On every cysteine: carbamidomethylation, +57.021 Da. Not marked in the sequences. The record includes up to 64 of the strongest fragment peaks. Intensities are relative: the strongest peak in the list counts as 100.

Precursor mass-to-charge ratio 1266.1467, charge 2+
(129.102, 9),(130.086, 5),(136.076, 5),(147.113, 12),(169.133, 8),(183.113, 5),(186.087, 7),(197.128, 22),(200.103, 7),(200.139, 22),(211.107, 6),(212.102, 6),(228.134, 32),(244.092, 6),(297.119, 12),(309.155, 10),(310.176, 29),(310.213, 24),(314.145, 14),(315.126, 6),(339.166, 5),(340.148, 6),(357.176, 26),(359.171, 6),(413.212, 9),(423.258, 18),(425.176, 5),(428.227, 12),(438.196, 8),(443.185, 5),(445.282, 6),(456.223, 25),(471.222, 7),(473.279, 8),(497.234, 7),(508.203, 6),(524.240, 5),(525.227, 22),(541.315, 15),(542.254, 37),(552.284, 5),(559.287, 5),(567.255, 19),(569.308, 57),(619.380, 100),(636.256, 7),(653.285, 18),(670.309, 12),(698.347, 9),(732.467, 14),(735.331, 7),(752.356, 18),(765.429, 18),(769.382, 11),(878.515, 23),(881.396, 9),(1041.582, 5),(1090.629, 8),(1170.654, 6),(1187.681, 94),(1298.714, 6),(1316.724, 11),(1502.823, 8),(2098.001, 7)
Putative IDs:
  NLENAQVEMSVEPPNFLPVIYK (99%)
Monoisotopic mass: 2530.2778 Da
Bonds covered: 15 of 21
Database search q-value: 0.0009
Protein's organism: Spodoptera frugiperda
Measured neutral mass: 2530.279 Da
Order not shown by the fragments: N1-L2, E8-M9, S10-V11, P14-F16, P18-V19
What each peak is: y1 147.113, y2 310.176, y3 423.258, y5 619.380, y6 732.467, y9 1090.629, y10 1187.681, y11 1316.724, y13 1502.823, b2 228.134, b3 357.176, b4 471.222, b5 542.254, b6 670.309, b7 769.382, y1-H2O 129.102, y1-NH3 130.086, y10-NH3 1170.654, y11-H2O 1298.714, b2-NH3 211.107, b3-H2O 339.166, b3-NH3 340.148, b5-H2O 524.240, b5-NH3 525.227, b6-NH3 653.285, b7-NH3 752.356, b8-NH3 881.396, a2 200.139, int(PV-CO) 169.133, int(NA) 186.087, int(PV) 197.128, int(AQ) 200.103, int(PN) 212.102, int(EN) 244.092, int(PPN) 309.155, int(LPV) 310.213, int(NAQ) 314.145, int(PNF) 359.171, int(NAQV) 413.212, int(EPPN) 438.196, int(ENAQ) 443.185, int(PPNF) 456.223, int(PVIY) 473.279, int(PPNFL) 569.308, immonium Y 136.076

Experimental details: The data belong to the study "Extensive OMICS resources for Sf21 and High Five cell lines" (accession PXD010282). The study's record names Spodoptera frugiperda and Trichoplusia ni. Enzyme: trypsin. Fragment peaks have been charge-reduced to 1+ wherever their charge could be determined.